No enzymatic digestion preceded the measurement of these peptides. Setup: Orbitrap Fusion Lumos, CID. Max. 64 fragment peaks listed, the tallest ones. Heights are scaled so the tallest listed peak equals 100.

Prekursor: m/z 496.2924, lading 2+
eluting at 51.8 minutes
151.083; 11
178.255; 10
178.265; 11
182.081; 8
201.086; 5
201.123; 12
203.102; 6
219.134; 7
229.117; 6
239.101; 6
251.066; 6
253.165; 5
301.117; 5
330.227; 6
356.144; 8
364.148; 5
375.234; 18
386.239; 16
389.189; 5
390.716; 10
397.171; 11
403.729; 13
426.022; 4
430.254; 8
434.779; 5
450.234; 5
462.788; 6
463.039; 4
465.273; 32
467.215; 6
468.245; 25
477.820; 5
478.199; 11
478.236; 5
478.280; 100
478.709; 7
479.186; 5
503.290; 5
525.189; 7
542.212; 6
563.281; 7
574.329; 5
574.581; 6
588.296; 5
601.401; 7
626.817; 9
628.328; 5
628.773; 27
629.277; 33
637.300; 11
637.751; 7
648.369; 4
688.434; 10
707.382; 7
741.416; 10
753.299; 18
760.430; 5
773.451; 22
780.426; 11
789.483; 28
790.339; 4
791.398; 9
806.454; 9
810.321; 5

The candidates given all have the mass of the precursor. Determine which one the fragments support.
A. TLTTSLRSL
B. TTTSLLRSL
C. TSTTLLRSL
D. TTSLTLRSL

Pick B, TTTSLLRSL.

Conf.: 0.99
Peak assignments:
y2	219.13
y3	375.23
y5	601.40
y6	688.43
y7	789.48
b2	203.10
b7	773.45
y2-H2O	201.12
y7-H2O^2	386.24